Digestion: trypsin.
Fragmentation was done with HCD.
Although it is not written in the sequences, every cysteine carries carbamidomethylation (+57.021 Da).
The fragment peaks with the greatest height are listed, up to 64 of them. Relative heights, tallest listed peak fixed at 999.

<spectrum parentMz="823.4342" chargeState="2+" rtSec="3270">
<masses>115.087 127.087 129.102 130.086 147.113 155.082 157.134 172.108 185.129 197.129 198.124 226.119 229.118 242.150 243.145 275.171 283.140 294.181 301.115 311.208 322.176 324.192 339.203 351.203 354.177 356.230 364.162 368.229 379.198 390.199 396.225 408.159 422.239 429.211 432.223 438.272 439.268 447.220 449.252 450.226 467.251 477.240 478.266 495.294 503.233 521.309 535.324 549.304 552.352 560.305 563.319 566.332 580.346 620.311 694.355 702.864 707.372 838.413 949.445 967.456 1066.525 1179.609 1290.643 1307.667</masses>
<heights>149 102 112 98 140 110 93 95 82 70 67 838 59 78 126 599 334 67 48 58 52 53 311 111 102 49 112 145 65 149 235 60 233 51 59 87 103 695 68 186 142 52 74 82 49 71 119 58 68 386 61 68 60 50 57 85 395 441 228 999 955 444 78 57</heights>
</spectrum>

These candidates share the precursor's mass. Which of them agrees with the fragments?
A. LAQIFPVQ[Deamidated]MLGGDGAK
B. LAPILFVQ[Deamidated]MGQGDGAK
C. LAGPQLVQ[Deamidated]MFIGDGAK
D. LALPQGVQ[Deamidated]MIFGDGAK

C fits best. Ion types: b and y; matched: 5 for A, 5 for B, 16 for C and 10 for D.

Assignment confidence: confident, 99%
Ion assignments: 127.087 internal GP-CO, 129.102 y1-H2O, 130.086 y1-NH3, 147.113 y1, 155.082 internal GP, 157.134 a2, 185.129 b2, 198.124 internal PQ-CO, 226.119 internal PQ, 229.118 internal VQ[Deamidated], 242.150 b3, 275.171 y3, 283.140 internal GPQ, 301.115 internal GDGA, 311.208 a4, 339.203 b4, 354.177 internal AGPQ, 390.199 y4, 396.225 internal GPQL, 408.159 internal Q[Deamidated]MF, 429.211 y5-H2O, 438.272 internal PQLV, 447.220 y5, 449.252 b5-H2O, 552.352 a6, 560.305 y6, 563.319 b6-NH3, 580.346 b6, 694.355 y13-NH3++, 702.864 y13++, 707.372 y7, 838.413 y8, 949.445 y9-H2O, 967.456 y9, 1066.525 y10, 1179.609 y11, 1290.643 y12-NH3, 1307.667 y12